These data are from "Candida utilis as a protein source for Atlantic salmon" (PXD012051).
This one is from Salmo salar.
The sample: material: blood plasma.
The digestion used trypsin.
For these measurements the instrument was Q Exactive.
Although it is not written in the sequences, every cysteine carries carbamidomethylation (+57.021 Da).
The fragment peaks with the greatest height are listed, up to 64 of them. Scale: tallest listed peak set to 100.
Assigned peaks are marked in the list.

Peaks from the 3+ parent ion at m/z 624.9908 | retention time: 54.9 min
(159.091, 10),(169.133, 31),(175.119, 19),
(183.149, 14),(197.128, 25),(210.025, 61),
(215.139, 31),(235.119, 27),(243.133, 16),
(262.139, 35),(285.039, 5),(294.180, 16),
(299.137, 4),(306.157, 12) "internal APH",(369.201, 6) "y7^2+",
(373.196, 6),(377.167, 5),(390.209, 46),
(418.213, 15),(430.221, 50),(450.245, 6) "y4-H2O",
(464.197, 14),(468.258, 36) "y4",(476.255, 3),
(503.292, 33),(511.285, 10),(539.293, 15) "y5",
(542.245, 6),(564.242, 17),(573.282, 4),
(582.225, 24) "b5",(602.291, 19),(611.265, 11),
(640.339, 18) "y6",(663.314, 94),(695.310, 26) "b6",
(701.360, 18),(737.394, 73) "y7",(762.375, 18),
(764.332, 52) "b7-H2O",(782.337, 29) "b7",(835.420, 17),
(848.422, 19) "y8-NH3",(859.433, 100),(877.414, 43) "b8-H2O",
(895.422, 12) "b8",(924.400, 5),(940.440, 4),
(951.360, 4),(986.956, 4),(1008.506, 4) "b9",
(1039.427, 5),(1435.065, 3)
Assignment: [+43.0058]-SGQHELSLIQPTAPHSK
Assignment confidence: 70%